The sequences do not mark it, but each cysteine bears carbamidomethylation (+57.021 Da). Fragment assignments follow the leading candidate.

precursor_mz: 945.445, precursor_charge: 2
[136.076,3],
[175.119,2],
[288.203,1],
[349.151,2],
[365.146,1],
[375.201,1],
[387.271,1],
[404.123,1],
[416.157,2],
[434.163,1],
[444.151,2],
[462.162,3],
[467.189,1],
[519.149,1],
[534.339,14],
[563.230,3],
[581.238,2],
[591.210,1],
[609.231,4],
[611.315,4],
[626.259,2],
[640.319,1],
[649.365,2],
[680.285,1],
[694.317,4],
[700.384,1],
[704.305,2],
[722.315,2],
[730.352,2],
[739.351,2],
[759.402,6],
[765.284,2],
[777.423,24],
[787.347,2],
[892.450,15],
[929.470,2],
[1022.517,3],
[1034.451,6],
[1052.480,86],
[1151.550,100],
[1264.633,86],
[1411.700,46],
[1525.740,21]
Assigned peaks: y(1) +R 175.12 | y(2) +L 288.20 | y(3) +V 387.27 | y(4) +F 534.34 | y(5) +D 649.37 | y(6) +Q 777.42 | y(7) +D 892.45 | y(8) +C 1052.48 | y(9) +V 1151.55 | y(10) +L 1264.63 | y(11) +F 1411.70 | y(12) +N 1525.74 | b(4) 365.15 | b(6) +NF 626.26 | b(5)-NH3 462.16 | b(6)-NH3 609.23 | b(7)-NH3 722.32 | int(SNF) 349.15 | int(NFL) 375.20 | int(CDQ) 404.12 | int(CDQD) 519.15 | imm Y 136.08
First choice: GGYSNFLVCDQDFVLR (confidence 99%)
Molecular formula: C84H124N22O26S
Share of listed intensity explained: 89%
Bonds covered: 12 of 15
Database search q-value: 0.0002
Measured neutral mass: 1888.875 Da
Order not shown by the fragments: G1-S4

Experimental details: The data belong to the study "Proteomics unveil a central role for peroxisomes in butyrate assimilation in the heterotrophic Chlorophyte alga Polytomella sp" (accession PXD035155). Derived from Polytomella sp. SAG 198.80. Recorded for this sample: strain: SAG 198.80; material: cells; medium: HBP medium with butyrate (1 gC/L); time: exponential growth phase. The proteins had been digested by trypsin. Data were collected on Q Exactive HF.